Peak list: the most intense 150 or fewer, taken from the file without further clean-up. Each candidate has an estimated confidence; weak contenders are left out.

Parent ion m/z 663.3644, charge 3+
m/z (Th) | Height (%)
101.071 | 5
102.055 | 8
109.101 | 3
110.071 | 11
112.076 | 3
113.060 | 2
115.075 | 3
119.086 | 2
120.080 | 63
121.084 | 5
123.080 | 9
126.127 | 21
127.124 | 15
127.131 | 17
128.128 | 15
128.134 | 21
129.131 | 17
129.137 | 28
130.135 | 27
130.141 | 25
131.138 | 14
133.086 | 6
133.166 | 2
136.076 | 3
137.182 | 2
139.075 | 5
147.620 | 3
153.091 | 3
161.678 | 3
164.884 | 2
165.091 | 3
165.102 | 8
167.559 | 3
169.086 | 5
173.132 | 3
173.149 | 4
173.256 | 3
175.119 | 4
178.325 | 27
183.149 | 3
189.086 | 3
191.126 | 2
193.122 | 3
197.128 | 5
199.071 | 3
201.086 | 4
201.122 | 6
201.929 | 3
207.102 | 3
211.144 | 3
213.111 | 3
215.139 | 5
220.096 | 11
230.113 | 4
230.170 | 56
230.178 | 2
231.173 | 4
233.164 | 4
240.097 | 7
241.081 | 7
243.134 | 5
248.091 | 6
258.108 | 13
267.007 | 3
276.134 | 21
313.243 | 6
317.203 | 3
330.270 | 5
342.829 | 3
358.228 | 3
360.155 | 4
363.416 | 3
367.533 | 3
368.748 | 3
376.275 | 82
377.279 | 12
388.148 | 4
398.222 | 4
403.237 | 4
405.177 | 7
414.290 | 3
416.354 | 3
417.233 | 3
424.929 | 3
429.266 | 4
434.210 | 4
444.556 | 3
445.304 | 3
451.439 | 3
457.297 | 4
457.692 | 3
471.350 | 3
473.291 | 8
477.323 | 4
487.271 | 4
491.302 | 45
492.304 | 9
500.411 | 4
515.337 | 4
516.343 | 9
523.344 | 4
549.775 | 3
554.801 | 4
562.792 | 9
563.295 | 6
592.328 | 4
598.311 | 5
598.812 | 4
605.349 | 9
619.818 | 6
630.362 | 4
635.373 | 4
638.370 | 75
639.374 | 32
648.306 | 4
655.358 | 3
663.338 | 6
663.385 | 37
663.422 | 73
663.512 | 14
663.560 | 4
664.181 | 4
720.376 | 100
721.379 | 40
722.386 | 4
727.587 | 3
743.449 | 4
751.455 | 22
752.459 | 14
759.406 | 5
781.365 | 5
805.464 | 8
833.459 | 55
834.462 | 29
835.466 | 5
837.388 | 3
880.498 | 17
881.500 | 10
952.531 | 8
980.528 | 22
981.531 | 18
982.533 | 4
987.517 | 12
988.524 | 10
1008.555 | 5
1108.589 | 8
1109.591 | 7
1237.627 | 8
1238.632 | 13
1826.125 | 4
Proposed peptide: (tmt)-FK(succ)DIFQEIFDK(tmt)
Match confidence: 0.90
Modified residues: a TMT 6/10/11-plex tag on the N-terminus, succinylation on K2 and a TMT 6/10/11-plex tag on K11 | Elemental formula: C89[13C]8H144N16[15N]2O26 | Theoretical neutral mass: 1987.0708 Da | Error: +0.3 ppm | Explained intensity: 66% | Species: Mus musculus | Neutral mass: 1987.071 Da | Order taken from the database: F1-K2
Interpreted peaks: imm Q = 101.071 | imm E = 102.055 | imm F = 120.080 | imm F isotope = 121.084 | reporter = 126.127 | reporter = 127.124 | reporter = 127.131 | reporter = 128.128 | reporter = 128.134 | reporter = 129.131 | reporter = 129.137 | reporter = 130.135 | reporter = 130.141 | reporter = 131.138 | EI-CO internal = 215.139 | QE-CO internal = 230.113 | cleaved tag = 230.170 | cleaved tag isotope = 231.173 | QE-H2O internal = 240.097 | EI internal = 243.134 | QE internal = 258.108 | FQ internal = 276.134 | y1 = 376.275 | y1 isotope = 377.279 | FQE internal = 405.177 | b4^2 = 417.233 | y2-H2O = 473.291 | y2 = 491.302 | y2 isotope = 492.304 | b6^2 = 554.801 | b2 = 605.349 | y3 = 638.370 | y3 isotope = 639.374 | b3 = 720.376 | b3 isotope = 721.379 | b3 2nd isotope = 722.386 | y4 = 751.455 | y4 isotope = 752.459 | a4 = 805.464 | b4 = 833.459 | b4 isotope = 834.462 | b4 2nd isotope = 835.466 | y5 = 880.498 | y5 isotope = 881.500 | a5 = 952.531 | b5 = 980.528 | b5 isotope = 981.531 | b5 2nd isotope = 982.533 | y6 = 1008.555 | b6 = 1108.589 | b6 isotope = 1109.591 | b7 = 1237.627

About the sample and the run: The sample under study is from Mus musculus. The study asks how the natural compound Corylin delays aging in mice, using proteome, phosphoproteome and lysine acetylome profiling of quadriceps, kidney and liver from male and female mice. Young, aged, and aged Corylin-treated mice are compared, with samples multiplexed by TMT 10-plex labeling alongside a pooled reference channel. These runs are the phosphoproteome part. Experimental condition: strain: C57BL/6J; material: quadriceps muscle; extract: TiO2 phosphopeptide enrichment (acetyl-lysine flow-through); sex: female; mixed groups: young, aged, aged + Corylin, pooled reference. Digestion of the proteins employed trypsin. The experiment used Orbitrap Fusion Lumos as its mass spectrometer.